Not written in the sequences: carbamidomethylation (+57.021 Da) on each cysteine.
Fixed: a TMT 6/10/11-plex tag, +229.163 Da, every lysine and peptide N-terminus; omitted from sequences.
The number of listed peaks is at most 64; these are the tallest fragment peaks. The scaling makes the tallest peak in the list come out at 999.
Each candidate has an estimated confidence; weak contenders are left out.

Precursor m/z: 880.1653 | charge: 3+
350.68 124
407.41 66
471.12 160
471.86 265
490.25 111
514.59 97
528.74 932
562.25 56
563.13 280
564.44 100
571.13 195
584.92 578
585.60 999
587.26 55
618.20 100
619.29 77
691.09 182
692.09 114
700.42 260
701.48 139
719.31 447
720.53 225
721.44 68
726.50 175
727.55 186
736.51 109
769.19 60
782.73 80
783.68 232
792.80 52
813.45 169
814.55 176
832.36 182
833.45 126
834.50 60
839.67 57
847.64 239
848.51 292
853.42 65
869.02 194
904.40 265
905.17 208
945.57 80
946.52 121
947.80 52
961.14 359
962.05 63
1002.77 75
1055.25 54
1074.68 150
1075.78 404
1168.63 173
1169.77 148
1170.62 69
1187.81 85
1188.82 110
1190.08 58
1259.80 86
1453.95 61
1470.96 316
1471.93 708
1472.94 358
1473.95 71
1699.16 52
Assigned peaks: 490.25 -> y4; 618.20 -> y5 +Q; 719.31 -> y6 +T; 832.36 -> y7 +L; 945.57 -> y8 +L; 1074.68 -> y9 +E; 1187.81 -> y10 +I; 1470.96 -> y13 +PDA; 792.80 -> y14²⁺ +L; 563.13 -> b3 +AVY; 700.42 -> b4 +H; 350.68 -> b4²⁺; 813.45 -> b5 +I; 407.41 -> b5²⁺; 471.12 -> b6²⁺ +Q; 528.74 -> b7²⁺ +N; 1168.63 -> b8 +L; 584.92 -> b8²⁺; 691.09 -> b10²⁺ +PD; 726.50 -> b11²⁺ +A; 782.73 -> b12²⁺ +I; 847.64 -> b13²⁺ +E; 904.40 -> b14²⁺ or y16-H2O²⁺; 701.48 -> b4+i; 833.45 -> y7+i
Peptide: AVYHIQNLPDAIELLTQTTLR (0.99)
Mods: only the fixed ones; Precursor mass error: +1.8 ppm; Share of listed intensity explained: 45%; Backbone bonds with an ion: 14 of 20; Neutral mass: 2637.474 Da

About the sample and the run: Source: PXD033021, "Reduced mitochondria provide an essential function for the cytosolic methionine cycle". Sample from Paratrimastix pyriformis. Sample conditions: material: cells; tmt channels: differential centrifugation subcellular fractions (LOPIT). The protease used was trypsin. Mass spectrometer Orbitrap Fusion, fragmentation CID. Fragments were measured at unit resolution, so match them within 0.5 m/z.